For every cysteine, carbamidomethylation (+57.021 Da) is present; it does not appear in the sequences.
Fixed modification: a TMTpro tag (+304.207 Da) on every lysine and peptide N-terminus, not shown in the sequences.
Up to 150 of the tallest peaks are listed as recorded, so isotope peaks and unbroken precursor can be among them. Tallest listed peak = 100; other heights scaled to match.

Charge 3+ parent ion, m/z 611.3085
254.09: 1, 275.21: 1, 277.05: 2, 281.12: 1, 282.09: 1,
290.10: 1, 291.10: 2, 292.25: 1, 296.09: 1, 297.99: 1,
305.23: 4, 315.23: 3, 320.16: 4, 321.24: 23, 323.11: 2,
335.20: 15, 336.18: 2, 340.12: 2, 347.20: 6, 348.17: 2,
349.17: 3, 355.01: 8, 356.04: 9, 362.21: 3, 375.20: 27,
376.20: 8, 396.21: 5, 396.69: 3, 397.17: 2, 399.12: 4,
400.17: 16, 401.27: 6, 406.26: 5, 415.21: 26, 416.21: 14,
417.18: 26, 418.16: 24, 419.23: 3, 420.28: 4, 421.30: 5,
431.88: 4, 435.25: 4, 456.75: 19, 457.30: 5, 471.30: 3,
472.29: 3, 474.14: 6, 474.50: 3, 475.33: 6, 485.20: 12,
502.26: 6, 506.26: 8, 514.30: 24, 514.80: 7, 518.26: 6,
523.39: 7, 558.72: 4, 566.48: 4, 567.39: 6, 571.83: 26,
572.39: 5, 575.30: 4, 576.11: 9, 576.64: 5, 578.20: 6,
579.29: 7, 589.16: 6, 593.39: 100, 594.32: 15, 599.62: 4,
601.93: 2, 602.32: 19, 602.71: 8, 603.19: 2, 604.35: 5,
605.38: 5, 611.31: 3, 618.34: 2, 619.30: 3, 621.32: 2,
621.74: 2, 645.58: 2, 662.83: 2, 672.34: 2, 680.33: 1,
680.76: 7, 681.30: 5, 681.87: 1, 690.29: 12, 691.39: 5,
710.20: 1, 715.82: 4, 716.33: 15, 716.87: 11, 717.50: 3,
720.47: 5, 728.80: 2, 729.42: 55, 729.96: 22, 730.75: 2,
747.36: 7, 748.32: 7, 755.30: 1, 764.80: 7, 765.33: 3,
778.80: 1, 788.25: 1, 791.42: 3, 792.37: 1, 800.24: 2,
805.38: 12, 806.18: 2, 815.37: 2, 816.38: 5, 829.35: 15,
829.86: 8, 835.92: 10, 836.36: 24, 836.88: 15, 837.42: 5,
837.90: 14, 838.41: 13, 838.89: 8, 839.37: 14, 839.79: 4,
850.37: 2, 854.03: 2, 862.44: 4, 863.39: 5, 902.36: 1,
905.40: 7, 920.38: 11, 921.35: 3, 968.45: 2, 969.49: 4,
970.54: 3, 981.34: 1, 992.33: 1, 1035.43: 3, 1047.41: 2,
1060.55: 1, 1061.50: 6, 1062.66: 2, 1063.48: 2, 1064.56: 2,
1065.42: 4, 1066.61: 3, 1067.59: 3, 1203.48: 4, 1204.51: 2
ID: APRPADDDVTDAER (high)
Modifications: only the fixed ones
Theoretical neutral mass: 1830.9033 Da
Backbone bonds with an ion: 7 of 13
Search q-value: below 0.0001
Annotation: 375.20 is y3 | 456.75 is b6++ | 514.30 is b7++ | 571.83 is b8++ | 593.39 is y11-H2O++ | 602.32 is y11++ | 690.29 is y6 | 691.39 is y6 isotope | 805.38 is y7 | 829.35 is b13++ | 920.38 is y8 | 921.35 is y8 isotope | 1035.43 is y9 | 1203.48 is y11 | 1204.51 is y11 isotope

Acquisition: The sample material stems from Streptomyces formicae. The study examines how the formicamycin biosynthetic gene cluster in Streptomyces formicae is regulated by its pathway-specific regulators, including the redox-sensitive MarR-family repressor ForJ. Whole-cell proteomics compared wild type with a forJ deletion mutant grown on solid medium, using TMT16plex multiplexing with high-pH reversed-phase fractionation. Recorded for this sample: material: whole-cell biomass; medium: SFM agar; time: 5 days growth. Digest: trypsin. Spectra were recorded on Orbitrap Eclipse using CID fragmentation. Low-resolution MS/MS; allow 0.5 m/z on fragment masses.